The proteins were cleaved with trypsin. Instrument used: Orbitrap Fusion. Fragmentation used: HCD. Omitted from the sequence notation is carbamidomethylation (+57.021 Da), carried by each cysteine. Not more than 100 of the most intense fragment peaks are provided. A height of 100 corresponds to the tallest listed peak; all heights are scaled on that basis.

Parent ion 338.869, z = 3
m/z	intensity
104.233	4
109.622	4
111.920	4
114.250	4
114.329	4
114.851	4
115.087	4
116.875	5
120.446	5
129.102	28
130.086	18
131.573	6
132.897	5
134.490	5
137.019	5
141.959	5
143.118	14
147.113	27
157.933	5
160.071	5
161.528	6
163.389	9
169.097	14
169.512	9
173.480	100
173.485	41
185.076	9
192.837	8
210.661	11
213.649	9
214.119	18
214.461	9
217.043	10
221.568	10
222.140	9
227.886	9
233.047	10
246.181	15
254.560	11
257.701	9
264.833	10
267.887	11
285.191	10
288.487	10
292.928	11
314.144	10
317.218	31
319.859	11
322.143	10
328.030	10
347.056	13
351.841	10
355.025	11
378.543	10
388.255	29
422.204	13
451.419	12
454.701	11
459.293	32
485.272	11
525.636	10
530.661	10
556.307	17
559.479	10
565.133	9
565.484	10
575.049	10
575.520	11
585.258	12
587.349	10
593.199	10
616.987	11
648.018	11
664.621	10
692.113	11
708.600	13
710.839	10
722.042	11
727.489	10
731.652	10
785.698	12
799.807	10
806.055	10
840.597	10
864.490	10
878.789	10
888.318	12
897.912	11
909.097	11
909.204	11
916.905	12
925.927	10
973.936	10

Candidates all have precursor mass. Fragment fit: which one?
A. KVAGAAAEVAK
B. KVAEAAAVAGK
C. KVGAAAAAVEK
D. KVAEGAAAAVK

Answer: D

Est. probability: 0.99
Identified fragments: {"y1-H2O": 129.102, "y1-NH3": 130.086, "y1": 147.113, "y2": 246.181, "y3": 317.218, "y4": 388.255, "y5": 459.293, "b5": 485.272, "b6": 556.307, "y7": 587.349}